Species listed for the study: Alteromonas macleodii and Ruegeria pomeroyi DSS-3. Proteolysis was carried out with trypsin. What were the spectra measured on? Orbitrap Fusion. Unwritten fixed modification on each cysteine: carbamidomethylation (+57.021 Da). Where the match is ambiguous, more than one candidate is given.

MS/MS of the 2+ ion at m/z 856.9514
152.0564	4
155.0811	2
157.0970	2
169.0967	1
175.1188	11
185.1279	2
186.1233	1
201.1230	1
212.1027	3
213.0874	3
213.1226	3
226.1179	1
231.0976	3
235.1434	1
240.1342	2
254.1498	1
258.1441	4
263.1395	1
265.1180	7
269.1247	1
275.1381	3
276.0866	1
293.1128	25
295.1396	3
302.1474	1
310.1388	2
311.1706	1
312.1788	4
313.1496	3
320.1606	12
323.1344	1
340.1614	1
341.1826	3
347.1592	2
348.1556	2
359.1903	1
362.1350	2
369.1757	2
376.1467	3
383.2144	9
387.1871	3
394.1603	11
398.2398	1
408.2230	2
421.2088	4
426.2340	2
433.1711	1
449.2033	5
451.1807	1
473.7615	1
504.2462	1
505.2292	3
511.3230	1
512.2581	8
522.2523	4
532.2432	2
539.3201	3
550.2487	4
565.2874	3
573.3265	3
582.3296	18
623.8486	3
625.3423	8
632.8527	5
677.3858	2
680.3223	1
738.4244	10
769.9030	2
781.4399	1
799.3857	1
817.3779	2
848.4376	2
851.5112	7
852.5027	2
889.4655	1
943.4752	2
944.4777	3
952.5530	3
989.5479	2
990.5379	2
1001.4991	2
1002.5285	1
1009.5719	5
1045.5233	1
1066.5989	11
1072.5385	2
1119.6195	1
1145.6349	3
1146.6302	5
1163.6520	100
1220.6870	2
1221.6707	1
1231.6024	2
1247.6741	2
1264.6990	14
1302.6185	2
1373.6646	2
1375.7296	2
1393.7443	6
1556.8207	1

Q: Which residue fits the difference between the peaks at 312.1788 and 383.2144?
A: Observed 71.0356, residue mass 71.0371, matched to alanine (A).

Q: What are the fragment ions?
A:
internal-PG	155.08
b(2)	157.10
y(1)	175.12
internal-PGG	212.10
internal-ET-18	213.09
internal-ET	231.10
internal-VY-28	235.14
internal-VY	263.14
internal-YE-28	265.12
internal-YE	293.11
b(3)-18	302.15
y(2)	312.18
internal-TPGG	313.15
b(3)	320.16
internal-YET-18	376.15
y(3)	383.21
internal-YET	394.16
a(4)	421.21
internal-PGGTI	426.23
b(4)	449.20
y(4)	512.26
a(5)	522.25
b(5)-18	532.24
internal-PGGTIL	539.32
b(5)	550.25
y(11)-18^2+	573.33
y(11)^2+	582.33
y(12)-18^2+	623.85
y(5)	625.34
y(12)^2+	632.85
y(6)	738.42
b(15)^2+	769.90
precursor-17^2+	848.44
y(7)	851.51
y(8)	952.55
y(9)	1009.57
y(10)	1066.60
y(11)-18	1145.63
y(11)-17	1146.63
y(11)	1163.65
y(12)-17	1247.67
y(12)	1264.70
y(13)-18	1375.73
y(13)	1393.74

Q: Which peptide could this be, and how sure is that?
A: GVYETPGGTILLEAHR
Probability correct: 99%

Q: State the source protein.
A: Argininosuccinate synthase (argG, Q5LWG3, Ruegeria pomeroyi), residues 276 to 291.

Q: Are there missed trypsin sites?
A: Missed sites: 0.

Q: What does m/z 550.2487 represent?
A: The ion observed at m/z 550.2487 is b(5). It represents the first 5 residues (GVYET), charge 1+.

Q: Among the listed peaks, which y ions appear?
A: y1, y2, y3, y4, y5, y6, y7, y8, y9, y10, y11, y12 and y13.